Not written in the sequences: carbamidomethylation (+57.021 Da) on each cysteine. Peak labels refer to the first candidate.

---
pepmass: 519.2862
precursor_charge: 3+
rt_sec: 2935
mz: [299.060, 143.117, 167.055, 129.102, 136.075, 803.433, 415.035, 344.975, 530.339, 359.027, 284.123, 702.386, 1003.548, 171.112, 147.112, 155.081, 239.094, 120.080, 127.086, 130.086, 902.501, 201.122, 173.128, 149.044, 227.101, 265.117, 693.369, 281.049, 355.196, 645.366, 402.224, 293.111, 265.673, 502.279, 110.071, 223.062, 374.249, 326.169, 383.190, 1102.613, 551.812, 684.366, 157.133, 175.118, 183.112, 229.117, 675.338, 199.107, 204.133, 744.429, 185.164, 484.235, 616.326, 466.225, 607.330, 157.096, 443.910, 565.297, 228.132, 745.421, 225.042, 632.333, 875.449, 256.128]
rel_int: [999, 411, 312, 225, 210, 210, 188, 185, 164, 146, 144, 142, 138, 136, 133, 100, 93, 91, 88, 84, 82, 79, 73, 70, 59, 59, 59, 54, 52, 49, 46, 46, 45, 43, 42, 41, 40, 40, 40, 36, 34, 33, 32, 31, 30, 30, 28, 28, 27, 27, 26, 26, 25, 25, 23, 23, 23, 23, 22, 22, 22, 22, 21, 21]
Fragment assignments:
y1 +K	147.11
y3 +AR	374.25
y5 +GV	530.34
y5(2+)	265.67
y6 +D	645.37
y7 +G	702.39
y8 +T	803.43
y8(2+)	402.22
y9 +V	902.50
y10 +T	1003.55
y10(2+)	502.28
y11 +V	1102.61
y11(2+)	551.81
y12(2+) +Q[+0.9840]	616.33
y14(2+) +GP	693.37
b2 +AV	171.11
b3 +G	228.13
y1-H2O	129.10
y1-NH3	130.09
y12-H2O(2+)	607.33
a2	143.12
int. GPQ[+0.9840]	284.12
int. PQ[+0.9840]V	326.17
int. VGPQ[+0.9840]	383.19
Proposed peptide: AVGPQ[+0.9840]VTVTGDGVARK (confidence 95%)
Mods: deamidation on Q5 | Calculated mass: 1554.8366 Da | Bond coverage: 12 of 15 | Precursor neutral mass: 1554.837 Da | Stretches of unproven order: A1-V2, G12-V13, A14-R15

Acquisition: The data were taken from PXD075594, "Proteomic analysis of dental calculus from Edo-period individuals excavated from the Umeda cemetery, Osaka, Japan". Sample details: organism: Homo sapiens; material: dental calculus (archaeological). Proteolysis: trypsin. Which instrument and fragmentation? Q Exactive Plus and HCD.